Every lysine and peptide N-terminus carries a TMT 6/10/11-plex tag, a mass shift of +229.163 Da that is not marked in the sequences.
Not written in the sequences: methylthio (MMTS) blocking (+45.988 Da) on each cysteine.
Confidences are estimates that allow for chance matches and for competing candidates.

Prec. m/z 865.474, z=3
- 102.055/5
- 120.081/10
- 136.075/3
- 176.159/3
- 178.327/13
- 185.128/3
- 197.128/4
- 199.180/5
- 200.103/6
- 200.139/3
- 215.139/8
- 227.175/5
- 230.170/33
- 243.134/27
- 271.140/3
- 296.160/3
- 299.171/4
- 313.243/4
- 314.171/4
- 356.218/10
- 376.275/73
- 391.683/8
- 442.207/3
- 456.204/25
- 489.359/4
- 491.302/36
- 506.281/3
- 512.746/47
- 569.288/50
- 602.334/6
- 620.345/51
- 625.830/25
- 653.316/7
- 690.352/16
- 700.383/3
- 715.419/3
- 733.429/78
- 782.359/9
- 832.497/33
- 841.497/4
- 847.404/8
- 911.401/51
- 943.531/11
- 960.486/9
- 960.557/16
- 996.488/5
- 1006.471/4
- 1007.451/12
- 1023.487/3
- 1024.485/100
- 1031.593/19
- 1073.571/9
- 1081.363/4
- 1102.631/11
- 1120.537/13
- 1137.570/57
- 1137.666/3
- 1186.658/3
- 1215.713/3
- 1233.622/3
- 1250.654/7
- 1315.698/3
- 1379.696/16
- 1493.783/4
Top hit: FEM(ox)EELILELAAQVLEDK, almost certain
Monoisotopic mass: 2593.3967 Da | Bond coverage: 16 of 17 | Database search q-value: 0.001 | Protein: Calsequestrin-1 (Casq1, O09165) | Protein positions: 85-102 | Organism: Mus musculus | Peptide ends: one end was not made by the enzyme | Order not shown by the fragments: F1-E2
Interpreted peaks: y1 +K at 376.275 | y2 +D at 491.302 | y3 +E at 620.345 | y4 +L at 733.429 | y5 +V at 832.497 | y6 +Q at 960.557 | y7 +A at 1031.593 | y8 +A at 1102.631 | y9 +L at 1215.713 | b2 +FE at 506.281 | b3 +M(ox) at 653.316 | b4 +E at 782.359 | b5 +E at 911.401 | b6 +L at 1024.485 | b7 +I at 1137.570 | b8 +L at 1250.654 | b9 +E at 1379.696 | y3-H2O at 602.334 | y4-H2O at 715.419 | y6-NH3 at 943.531 | b5-CH4SO at 847.404 | b6-CH4SO at 960.486 | b6-H2O at 1006.471 | b7-CH4SO at 1073.571 | b8-CH4SO at 1186.658 | b9-CH4SO at 1315.698 | a6 at 996.488 | int LA at 185.128 | int LI-CO at 199.180 | int AQ at 200.103 | int EL-CO at 215.139 | int LI at 227.175 | int EL at 243.134 | int AAQ at 271.140 | int ELA-H2O at 296.160 | int AQV at 299.171 | int ELA at 314.171 | int ELI at 356.218 | imm(E) at 102.055 | imm(F) at 120.081 | intact tag at 230.170

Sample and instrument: The biological source of the sample is Mus musculus. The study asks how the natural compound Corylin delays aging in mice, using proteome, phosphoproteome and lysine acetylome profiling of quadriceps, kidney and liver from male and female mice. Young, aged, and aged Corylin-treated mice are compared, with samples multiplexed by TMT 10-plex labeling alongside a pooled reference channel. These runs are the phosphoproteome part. enzyme=trypsin. Acquisition was done on Orbitrap Fusion Lumos.